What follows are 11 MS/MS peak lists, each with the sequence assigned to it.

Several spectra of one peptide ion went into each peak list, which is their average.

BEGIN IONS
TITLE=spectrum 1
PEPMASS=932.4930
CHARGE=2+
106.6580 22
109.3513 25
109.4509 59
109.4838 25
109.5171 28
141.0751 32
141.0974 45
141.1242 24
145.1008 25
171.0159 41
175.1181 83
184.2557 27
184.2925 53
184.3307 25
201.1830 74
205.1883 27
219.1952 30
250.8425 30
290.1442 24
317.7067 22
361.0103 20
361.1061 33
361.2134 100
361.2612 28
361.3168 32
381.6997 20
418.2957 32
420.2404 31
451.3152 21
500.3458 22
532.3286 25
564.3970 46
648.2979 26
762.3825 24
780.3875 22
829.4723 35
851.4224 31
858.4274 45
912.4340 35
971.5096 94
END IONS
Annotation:
175.1181,y(1) +R
290.1442,y(2) +D
648.2979,y(6)
858.4274,y(8) +PL
971.5096,y(9) +L
418.2957,b(1) +[iTRAQ8plex]-I
829.4723,b(5)-CH4SO
Peptide: [iTRAQ8plex]-INM[Oxidation]VDLPLGATEDR
Certainty: high, 99%
Modifications: an iTRAQ 8-plex tag on the N-terminus and oxidation on M3

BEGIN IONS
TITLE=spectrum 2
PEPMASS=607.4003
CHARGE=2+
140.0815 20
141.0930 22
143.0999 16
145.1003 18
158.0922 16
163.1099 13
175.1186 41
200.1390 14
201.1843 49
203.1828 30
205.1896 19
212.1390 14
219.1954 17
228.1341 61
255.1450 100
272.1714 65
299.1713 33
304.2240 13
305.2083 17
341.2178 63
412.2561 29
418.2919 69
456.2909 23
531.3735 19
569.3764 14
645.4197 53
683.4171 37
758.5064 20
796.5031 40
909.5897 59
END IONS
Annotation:
175.1186,y(1) +R
272.1714,y(2) +P
456.2909,y(4) +AL
569.3764,y(5) +L
683.4171,y(6) +N
796.5031,y(7) +I
418.2919,b(1) +[iTRAQ8plex]-L
531.3735,b(2) +I
645.4197,b(3) +N
758.5064,b(4) +L
158.0922,y(1)-NH3
255.1450,y(2)-NH3
200.1390,int(IN-CO)
228.1341,int(IN)
299.1713,int(NLA)
341.2178,int(INL)
412.2561,int(INLA)
305.2083,tag ion
Peptide: [iTRAQ8plex]-LINLALPR
Certainty: high, 99%
Modifications: an iTRAQ 8-plex tag on the N-terminus | From protein: Large ribosomal subunit protein uL5c (RPL5, O04603)

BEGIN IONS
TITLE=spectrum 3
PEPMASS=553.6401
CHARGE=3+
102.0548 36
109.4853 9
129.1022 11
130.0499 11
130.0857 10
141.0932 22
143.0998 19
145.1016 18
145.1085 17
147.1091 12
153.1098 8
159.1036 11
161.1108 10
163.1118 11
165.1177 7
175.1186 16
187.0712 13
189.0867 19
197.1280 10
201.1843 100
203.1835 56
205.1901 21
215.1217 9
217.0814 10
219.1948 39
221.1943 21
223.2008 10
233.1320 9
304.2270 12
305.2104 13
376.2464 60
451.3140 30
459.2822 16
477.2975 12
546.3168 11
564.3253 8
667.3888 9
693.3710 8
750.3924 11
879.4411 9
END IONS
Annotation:
451.3140,y(1) +K[iTRAQ8plex]
667.3888,y(3) +SE
376.2464,b(1) +[iTRAQ8plex]-A
477.2975,b(2) +T
564.3253,b(3) +S
693.3710,b(4) +E
750.3924,b(5) +G
879.4411,b(6) +E
459.2822,b(2)-H2O
546.3168,b(3)-H2O
102.0548,imm E
305.2104,tag ion
Peptide: [iTRAQ8plex]-ATSEGEISEK[iTRAQ8plex]
Certainty: high, 99%
Modifications: an iTRAQ 8-plex tag on the N-terminus and an iTRAQ 8-plex tag on K10 | From protein: Calvin cycle protein CP12-1, chloroplastic (CP12-1, O22914)

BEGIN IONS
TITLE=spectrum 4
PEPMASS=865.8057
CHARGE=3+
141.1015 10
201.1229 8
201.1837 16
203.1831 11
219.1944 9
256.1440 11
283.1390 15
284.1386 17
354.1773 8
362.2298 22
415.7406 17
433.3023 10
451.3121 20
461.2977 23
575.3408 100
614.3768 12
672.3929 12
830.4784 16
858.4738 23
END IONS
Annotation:
451.3121,y(1) +K[iTRAQ8plex]
614.3768,y(2) +Y
362.2298,b(1) +[iTRAQ8plex]-G
461.2977,b(2) +V
575.3408,b(3) +N
672.3929,b(4) +P
858.4738,b(5) +W
433.3023,a(2)
830.4784,a(5)
201.1229,int(VT)
256.1440,int(PW-CO)
283.1390,int(PAN)
284.1386,int(PW)
354.1773,int(PANA)
Peptide: [iTRAQ8plex]-GVNPWIEVDGGVTPANAYK[iTRAQ8plex]
Certainty: fairly high, 90%
Modifications: an iTRAQ 8-plex tag on the N-terminus and an iTRAQ 8-plex tag on K19 | From protein: Ribulose-5-phosphate-3-epimerase, chloroplastic (RPE, Q9SAU2)

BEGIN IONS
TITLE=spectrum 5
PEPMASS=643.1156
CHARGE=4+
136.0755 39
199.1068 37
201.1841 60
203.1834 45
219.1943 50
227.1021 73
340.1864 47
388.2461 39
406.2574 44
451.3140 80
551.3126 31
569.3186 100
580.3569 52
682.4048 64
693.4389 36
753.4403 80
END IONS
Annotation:
451.3140,y(1) +K[iTRAQ8plex]
580.3569,y(2) +E
693.4389,y(3) +I
406.2574,b(1) +[iTRAQ8plex]-T
569.3186,b(2) +Y
682.4048,b(3) +I
753.4403,b(4) +A
388.2461,y(4)-NH3(2+)
551.3126,b(2)-H2O
199.1068,int(TP)
227.1021,int(PE)
340.1864,int(PEL)
136.0755,imm Y
Peptide: [iTRAQ8plex]-TYIAPMTPELVEQVIEK[iTRAQ8plex]
Certainty: fairly high, 90%
Modifications: an iTRAQ 8-plex tag on the N-terminus and an iTRAQ 8-plex tag on K17 | From protein: Carbamoyl phosphate synthase arginine-specific large chain, chloroplastic (CARB, Q42601)

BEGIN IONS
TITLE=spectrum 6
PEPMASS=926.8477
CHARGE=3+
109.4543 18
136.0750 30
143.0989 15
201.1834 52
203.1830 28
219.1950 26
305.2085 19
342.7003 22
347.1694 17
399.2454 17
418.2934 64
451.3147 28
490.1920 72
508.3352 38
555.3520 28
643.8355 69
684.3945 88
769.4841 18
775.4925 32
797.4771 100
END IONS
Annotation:
451.3147,y(1) +K[iTRAQ8plex]
508.3352,y(2) +G
775.4925,y(5) +GPI
418.2934,b(1) +[iTRAQ8plex]-I
555.3520,b(2) +H
684.3945,b(3) +E
342.7003,b(3)(2+)
797.4771,b(4) +L
399.2454,b(4)(2+)
643.8355,b(9)(2+)
769.4841,a(4)
490.1920,int(PGGYD)
136.0750,imm Y
305.2085,tag ion
Peptide: [iTRAQ8plex]-IHELPGGYDINYVIDGPIGK[iTRAQ8plex]
Certainty: fairly high, 90%
Modifications: an iTRAQ 8-plex tag on the N-terminus and an iTRAQ 8-plex tag on K20

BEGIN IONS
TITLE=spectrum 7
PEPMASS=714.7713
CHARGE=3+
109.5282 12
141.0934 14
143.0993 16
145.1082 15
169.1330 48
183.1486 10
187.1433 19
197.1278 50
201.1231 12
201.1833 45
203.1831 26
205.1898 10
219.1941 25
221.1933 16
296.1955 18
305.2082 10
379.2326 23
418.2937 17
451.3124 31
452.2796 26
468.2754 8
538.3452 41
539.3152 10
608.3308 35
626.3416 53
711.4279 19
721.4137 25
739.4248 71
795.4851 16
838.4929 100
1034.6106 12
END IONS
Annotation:
451.3124,y(1) +K[iTRAQ8plex]
538.3452,y(2) +S
795.4851,y(5) +GSI
452.2796,b(1) +[iTRAQ8plex]-F
539.3152,b(2) +S
626.3416,b(3) +S
739.4248,b(4) +I
838.4929,b(5) +V
1034.6106,b(7) +PV
608.3308,b(3)-H2O
721.4137,b(4)-H2O
711.4279,a(4)
169.1330,int(VP-CO)
197.1278,int(VP)
201.1231,int(SI)
296.1955,int(VPV)
305.2082,tag ion
Peptide: [iTRAQ8plex]-FSSIVPVVTLGSISK[iTRAQ8plex]
Certainty: high, 99%
Modifications: an iTRAQ 8-plex tag on the N-terminus and an iTRAQ 8-plex tag on K15 | From protein: Cystine lyase CORI3 (CORI3, Q9SUR6)

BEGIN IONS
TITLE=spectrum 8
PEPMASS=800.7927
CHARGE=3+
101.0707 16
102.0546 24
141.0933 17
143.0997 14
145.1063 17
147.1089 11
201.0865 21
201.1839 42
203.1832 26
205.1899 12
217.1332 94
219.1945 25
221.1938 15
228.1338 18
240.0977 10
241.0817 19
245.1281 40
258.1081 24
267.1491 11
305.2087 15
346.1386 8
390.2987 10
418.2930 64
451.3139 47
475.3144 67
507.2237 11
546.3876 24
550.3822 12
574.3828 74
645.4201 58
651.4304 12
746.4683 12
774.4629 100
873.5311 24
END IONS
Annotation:
451.3139,y(1) +K[iTRAQ8plex]
550.3822,y(2) +V
651.4304,y(3) +T
418.2930,b(1) +[iTRAQ8plex]-L
475.3144,b(2) +G
574.3828,b(3) +V
645.4201,b(4) +A
774.4629,b(5) +E
873.5311,b(6) +V
390.2987,a(1)
546.3876,a(3)
746.4683,a(5)
201.0865,int(AE)
217.1332,int(PF-CO)
228.1338,int(VQ)
240.0977,int(QE-H2O)
245.1281,int(PF)
258.1081,int(QE)
507.2237,int(PFFD)
101.0707,imm Q
102.0546,imm E
305.2087,tag ion
Peptide: [iTRAQ8plex]-LGVAEVQELPFFDTVK[iTRAQ8plex]
Certainty: high, 99%
Modifications: an iTRAQ 8-plex tag on the N-terminus and an iTRAQ 8-plex tag on K16 | From protein: Glycine dehydrogenase (decarboxylating) 1, mitochondrial (GLDP1, Q94B78)

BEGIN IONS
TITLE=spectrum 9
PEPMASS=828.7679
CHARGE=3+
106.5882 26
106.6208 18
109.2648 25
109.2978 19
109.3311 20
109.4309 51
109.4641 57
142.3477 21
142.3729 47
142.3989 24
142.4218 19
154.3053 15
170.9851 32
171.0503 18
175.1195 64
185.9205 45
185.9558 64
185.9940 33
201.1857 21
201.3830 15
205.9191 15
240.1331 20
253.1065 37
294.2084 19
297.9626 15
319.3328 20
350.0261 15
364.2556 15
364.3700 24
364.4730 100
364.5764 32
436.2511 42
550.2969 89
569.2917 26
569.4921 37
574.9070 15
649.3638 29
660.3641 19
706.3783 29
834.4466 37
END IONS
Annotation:
175.1195,y(1) +R
660.3641,y(6)
436.2511,b(1) +[iTRAQ8plex]-M
550.2969,b(2) +N
649.3638,b(3) +V
706.3783,b(4) +G
834.4466,b(5) +Q
Peptide: [iTRAQ8plex]-MNVGQIFEC[Carbamidomethyl]SLGLAGSLLDR
Certainty: fairly high, 90%
Modifications: an iTRAQ 8-plex tag on the N-terminus and carbamidomethylation on C9 | From protein: DNA-directed RNA polymerase subunit beta (rpoB, P50546)

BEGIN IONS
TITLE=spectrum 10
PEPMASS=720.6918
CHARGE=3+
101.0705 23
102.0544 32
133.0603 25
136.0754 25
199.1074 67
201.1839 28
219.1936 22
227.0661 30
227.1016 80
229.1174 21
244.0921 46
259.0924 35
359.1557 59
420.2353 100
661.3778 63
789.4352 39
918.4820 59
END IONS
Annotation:
133.0603,y(1) +N
359.1557,y(3) +PE
420.2353,b(1) +[iTRAQ8plex]-D
661.3778,b(3) +IQ
789.4352,b(4) +Q
918.4820,b(5) +E
244.0921,y(2)-H2O
199.1074,int(PE-CO)
227.1016,int(PE)
229.1174,int(EV)
101.0705,imm Q
102.0544,imm E
Peptide: [iTRAQ8plex]-DIQQEIQDGEVEIPEN
Certainty: fairly high, 90%
Modifications: an iTRAQ 8-plex tag on the N-terminus | From protein: Large ribosomal subunit protein uL11z (RPL12A, P50883)

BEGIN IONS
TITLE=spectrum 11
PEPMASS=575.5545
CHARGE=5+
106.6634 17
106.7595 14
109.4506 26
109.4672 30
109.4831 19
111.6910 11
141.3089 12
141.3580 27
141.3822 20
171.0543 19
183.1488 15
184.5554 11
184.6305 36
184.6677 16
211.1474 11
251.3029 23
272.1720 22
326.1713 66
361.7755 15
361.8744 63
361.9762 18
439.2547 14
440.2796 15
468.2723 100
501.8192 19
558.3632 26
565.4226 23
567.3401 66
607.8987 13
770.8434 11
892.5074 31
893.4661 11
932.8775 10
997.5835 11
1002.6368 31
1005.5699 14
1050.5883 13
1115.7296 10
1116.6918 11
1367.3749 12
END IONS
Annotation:
272.1720,y(2) +PR
1002.6368,y(6)
501.8192,y(6)(2+)
1115.7296,y(7) +L
558.3632,y(7)(2+)
607.8987,y(8)(2+) +V
468.2723,b(1) +[iTRAQ8plex]-Y
567.3401,b(2) +V
892.5074,b(5) +PLD
440.2796,a(1)
326.1713,int(PLD)
439.2547,int(PLDL)
Peptide: [iTRAQ8plex]-YVPLDLLQGASVVVLANLK[iTRAQ8plex]PR
Certainty: fairly high, 90%
Modifications: an iTRAQ 8-plex tag on the N-terminus and an iTRAQ 8-plex tag on K19

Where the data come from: The biological source of the sample is Arabidopsis thaliana. Fragmentation | HCD.